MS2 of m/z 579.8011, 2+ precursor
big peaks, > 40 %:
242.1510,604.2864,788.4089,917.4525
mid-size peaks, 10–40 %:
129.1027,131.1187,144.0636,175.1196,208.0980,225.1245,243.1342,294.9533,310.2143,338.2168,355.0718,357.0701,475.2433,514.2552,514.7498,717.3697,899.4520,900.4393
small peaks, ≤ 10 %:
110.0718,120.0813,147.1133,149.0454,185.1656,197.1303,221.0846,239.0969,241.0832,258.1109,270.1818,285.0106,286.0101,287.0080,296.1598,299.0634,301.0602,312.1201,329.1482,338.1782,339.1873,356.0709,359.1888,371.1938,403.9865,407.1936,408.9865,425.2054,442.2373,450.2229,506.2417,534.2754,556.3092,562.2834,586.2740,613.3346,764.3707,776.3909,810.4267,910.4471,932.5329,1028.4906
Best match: LQEAIEHYR - 99%
Modifications: none
Molecular formula: C51H79N15O16
Precursor mass error: +4.1 ppm
Explained intensity: 60%
Bond coverage: 6 of 8
From protein: UDP-N-acetylglucosamine--peptide N-acetylglucosaminyltransferase 110 kDa subunit (OGT, O15294)
Observed mass: 1157.588 Da
Residues whose order the peaks leave open: L1-Q2, H7-Y8
Fragment matches: y(1) at 175.1196 | y(3) at 475.2433 | y(4) at 604.2864 | y(5) at 717.3697 | y(5)++ at 359.1888 | y(6) at 788.4089 | y(7) at 917.4525 | b(2) at 242.1510 | b(3) at 371.1938 | y(4)-H2O at 586.2740 | y(7)-H2O++ at 450.2229 | y(8)-NH3 at 1028.4906 | y(8)-H2O++ at 514.2552 | y(8)-NH3++ at 514.7498 | b(2)-NH3 at 225.1245 | b(4)-NH3 at 425.2054 | int IE at 243.1342 | int QE at 258.1109 | int QEA at 329.1482 | imm H at 110.0718

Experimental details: The sample comes from Homo sapiens. The spectra were recorded with HCD fragmentation.